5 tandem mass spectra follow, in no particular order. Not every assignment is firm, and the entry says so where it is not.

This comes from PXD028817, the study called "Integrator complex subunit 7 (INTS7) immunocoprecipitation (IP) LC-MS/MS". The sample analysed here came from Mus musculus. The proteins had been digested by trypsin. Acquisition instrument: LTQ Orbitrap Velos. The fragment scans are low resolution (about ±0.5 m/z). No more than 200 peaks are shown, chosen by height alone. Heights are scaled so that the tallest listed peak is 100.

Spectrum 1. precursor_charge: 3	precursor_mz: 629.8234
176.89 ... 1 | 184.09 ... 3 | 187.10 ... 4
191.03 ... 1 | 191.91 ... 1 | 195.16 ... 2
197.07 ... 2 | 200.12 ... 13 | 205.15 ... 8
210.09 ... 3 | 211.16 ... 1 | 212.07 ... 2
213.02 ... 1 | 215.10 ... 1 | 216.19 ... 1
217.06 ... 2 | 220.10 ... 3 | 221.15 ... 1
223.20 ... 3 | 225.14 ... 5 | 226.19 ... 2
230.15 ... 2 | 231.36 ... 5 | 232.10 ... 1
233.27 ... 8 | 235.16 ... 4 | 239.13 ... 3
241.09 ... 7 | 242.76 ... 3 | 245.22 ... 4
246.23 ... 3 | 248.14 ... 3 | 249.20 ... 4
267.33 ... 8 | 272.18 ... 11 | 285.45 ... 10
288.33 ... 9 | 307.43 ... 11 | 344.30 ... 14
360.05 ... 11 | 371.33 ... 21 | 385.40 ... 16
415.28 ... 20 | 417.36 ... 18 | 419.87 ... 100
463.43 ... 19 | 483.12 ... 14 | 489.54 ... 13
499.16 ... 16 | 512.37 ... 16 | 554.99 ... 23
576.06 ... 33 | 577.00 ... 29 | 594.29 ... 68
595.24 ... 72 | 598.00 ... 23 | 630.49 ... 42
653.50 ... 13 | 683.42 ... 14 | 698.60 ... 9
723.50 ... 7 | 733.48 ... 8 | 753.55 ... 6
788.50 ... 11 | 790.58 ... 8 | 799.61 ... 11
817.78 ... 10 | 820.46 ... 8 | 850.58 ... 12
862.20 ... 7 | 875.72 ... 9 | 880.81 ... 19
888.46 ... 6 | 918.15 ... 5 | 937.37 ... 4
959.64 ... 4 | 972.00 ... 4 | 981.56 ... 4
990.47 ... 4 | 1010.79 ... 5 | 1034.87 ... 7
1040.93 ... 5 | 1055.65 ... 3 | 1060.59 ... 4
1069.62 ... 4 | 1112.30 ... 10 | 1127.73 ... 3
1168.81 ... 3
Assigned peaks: none
First choice: no peptide assigned
Observed mass: 1886.448 Da

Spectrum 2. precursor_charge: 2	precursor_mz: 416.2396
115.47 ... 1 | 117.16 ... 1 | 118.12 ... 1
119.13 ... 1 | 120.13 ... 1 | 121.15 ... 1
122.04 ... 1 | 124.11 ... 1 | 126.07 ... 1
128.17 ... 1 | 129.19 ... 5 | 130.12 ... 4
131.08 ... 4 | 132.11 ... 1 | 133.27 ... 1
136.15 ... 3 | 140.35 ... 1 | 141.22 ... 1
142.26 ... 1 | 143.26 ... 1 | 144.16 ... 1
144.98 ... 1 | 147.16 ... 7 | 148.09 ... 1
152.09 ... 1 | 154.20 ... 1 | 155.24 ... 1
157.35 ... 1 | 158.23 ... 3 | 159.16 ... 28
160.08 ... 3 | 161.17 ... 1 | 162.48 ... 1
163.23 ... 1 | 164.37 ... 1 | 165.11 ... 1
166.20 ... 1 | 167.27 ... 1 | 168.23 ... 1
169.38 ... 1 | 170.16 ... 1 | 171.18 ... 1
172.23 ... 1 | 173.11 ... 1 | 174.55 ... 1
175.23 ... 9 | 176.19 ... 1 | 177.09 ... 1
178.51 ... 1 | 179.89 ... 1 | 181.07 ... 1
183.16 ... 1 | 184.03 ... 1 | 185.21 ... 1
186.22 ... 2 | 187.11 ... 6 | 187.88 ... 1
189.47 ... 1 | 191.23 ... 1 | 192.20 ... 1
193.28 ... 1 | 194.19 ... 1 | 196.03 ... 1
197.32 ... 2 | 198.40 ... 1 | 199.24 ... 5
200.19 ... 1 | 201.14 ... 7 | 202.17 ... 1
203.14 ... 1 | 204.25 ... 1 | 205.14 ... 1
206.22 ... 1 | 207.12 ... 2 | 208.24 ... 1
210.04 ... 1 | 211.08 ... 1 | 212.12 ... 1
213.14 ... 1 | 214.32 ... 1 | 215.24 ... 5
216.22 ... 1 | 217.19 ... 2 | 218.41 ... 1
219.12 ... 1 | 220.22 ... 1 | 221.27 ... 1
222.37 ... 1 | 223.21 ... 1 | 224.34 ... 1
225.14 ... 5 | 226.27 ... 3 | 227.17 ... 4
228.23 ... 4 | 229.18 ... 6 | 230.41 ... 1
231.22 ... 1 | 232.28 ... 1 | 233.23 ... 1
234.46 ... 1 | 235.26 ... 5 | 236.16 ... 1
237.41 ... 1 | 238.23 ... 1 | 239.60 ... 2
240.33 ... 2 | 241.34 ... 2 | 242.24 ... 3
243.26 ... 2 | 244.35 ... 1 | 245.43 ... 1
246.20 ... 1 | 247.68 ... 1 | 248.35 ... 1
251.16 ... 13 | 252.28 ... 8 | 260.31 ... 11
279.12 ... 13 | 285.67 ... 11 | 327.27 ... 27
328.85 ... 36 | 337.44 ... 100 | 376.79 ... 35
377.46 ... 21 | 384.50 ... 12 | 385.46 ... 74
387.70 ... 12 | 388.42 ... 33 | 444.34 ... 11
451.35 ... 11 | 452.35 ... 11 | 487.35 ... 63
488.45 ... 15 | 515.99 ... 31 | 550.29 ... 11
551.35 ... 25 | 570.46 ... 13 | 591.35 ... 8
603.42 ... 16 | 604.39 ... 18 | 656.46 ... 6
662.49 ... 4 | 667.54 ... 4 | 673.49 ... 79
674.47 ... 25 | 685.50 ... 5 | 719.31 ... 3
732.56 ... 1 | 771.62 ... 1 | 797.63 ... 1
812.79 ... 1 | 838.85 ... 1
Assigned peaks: 129.19 y1-H2O | 131.08 a2 | 147.16 y1 | 242.24 y2-H2O | 260.31 y2 | 327.27 b3-H2O | 337.44 y5(2+) | 388.42 y3 | 444.34 b4 | 487.35 y4 | 488.45 y4 M+1 | 656.46 y5-NH3 | 667.54 b6-H2O | 673.49 y5 | 674.47 y5 M+1 | 685.50 b6
First choice: GTWVQLK
Chance of being right: 95%
Molecular formula: C39H62N10O10
Bonds covered: 5 of 6
Observed mass: 830.465 Da

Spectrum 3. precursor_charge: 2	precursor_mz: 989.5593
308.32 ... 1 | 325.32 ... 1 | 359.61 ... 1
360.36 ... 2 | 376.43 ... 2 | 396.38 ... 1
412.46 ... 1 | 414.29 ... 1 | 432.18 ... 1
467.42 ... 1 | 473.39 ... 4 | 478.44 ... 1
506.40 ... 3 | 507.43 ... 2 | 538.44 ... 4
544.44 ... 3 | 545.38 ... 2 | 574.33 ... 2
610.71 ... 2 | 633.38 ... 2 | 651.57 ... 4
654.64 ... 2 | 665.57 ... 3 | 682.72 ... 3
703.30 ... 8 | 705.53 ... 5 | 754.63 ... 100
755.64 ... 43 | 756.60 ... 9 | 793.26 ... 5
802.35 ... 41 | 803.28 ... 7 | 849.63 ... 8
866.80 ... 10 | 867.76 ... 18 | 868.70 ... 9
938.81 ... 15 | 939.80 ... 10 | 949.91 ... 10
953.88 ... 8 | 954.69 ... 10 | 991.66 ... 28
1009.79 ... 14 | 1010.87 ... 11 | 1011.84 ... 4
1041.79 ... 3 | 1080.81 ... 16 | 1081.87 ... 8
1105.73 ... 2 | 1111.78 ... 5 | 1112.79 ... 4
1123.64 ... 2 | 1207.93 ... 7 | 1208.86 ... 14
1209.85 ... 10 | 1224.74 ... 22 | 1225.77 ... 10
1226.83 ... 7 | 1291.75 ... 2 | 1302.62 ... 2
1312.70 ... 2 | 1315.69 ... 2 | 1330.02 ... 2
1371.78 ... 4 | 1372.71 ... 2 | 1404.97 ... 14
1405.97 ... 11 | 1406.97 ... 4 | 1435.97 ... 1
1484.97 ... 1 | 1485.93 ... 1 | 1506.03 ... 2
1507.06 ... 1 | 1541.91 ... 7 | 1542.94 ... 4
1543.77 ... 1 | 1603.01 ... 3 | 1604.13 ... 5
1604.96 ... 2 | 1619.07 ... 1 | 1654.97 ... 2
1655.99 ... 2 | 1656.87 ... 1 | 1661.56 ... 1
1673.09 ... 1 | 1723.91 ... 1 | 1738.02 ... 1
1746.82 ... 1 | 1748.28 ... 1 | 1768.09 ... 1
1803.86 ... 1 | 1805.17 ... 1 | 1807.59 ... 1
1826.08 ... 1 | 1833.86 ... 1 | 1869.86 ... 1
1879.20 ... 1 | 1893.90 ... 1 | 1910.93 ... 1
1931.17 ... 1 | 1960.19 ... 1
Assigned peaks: none
First choice: not identified
Observed mass: 1977.104 Da

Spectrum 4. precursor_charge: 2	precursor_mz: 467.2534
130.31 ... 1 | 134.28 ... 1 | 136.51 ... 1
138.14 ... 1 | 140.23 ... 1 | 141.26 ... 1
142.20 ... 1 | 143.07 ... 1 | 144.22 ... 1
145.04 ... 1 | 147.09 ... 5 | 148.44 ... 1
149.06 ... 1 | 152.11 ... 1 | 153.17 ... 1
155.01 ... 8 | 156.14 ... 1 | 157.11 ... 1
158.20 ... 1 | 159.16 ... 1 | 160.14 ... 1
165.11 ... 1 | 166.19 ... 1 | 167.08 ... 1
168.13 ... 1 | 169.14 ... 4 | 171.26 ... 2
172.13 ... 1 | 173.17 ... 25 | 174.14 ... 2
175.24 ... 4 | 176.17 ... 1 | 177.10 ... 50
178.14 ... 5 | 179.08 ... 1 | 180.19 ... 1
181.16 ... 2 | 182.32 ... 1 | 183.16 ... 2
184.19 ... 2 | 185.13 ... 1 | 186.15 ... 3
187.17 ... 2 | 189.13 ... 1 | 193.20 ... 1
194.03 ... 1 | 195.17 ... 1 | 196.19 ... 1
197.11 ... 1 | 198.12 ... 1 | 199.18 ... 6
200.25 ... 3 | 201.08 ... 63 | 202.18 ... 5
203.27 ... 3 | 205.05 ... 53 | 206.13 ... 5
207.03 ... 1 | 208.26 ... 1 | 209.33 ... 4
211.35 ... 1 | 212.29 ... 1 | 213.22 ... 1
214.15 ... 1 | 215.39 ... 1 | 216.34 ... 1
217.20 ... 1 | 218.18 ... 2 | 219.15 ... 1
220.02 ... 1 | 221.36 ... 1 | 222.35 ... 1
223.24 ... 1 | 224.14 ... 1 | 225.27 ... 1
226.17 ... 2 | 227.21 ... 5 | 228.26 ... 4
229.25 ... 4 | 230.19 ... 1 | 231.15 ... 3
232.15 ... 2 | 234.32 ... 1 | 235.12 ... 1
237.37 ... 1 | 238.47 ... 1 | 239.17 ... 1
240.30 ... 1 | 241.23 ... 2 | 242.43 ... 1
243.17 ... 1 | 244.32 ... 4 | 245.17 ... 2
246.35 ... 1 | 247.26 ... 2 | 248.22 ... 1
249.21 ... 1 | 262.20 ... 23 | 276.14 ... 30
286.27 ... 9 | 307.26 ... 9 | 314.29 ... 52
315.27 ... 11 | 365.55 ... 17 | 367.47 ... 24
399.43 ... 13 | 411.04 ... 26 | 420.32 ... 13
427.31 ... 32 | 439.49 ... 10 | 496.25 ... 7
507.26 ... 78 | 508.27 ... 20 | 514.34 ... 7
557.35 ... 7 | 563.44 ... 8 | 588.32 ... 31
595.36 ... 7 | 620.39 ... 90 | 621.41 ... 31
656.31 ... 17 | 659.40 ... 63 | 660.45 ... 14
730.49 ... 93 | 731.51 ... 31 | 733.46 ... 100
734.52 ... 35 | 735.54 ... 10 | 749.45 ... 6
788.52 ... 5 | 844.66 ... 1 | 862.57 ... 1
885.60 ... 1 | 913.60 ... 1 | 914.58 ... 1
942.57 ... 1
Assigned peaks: none
First choice: none found
Observed mass: 932.492 Da

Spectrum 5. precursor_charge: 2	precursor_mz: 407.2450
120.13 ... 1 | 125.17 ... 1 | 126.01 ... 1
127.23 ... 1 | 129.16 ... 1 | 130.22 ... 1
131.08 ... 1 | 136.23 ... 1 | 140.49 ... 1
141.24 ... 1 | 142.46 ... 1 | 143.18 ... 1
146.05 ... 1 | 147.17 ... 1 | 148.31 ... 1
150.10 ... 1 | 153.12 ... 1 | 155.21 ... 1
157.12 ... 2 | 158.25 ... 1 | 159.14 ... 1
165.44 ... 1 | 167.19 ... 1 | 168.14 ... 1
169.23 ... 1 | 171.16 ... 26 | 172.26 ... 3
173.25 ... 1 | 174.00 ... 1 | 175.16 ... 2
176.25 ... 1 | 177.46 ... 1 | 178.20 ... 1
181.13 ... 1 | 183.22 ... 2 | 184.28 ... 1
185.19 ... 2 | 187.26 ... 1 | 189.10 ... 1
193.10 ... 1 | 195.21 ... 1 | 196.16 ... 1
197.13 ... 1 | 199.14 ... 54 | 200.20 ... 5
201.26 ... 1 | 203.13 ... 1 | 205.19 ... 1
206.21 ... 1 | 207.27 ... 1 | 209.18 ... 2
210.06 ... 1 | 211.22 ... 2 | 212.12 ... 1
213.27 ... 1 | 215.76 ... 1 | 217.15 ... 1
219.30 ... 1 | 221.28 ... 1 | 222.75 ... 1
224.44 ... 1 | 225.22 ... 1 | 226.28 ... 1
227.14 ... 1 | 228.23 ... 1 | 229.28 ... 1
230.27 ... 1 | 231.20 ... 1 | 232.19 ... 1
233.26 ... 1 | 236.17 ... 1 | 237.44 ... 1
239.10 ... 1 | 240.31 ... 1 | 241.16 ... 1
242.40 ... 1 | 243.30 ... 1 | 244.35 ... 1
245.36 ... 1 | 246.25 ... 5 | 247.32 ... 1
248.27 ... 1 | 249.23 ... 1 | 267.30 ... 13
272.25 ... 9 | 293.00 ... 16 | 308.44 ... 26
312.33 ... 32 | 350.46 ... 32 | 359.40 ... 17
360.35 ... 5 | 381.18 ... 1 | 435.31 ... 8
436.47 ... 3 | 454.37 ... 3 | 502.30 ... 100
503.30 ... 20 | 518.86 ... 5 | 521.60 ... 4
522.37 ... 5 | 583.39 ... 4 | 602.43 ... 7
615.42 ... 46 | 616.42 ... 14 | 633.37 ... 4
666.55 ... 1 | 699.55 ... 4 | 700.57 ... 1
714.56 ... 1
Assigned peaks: 171.16 a2 | 175.16 y1 | 199.14 b2 | 308.44 y5(2+) | 312.33 b3 | 502.30 y4 | 503.30 y4 M+1 | 615.42 y5 | 616.42 y5 M+1
First choice: VVIPTER
Chance of being right: 60%
Next best: something else (40%)
Observed mass: 812.475 Da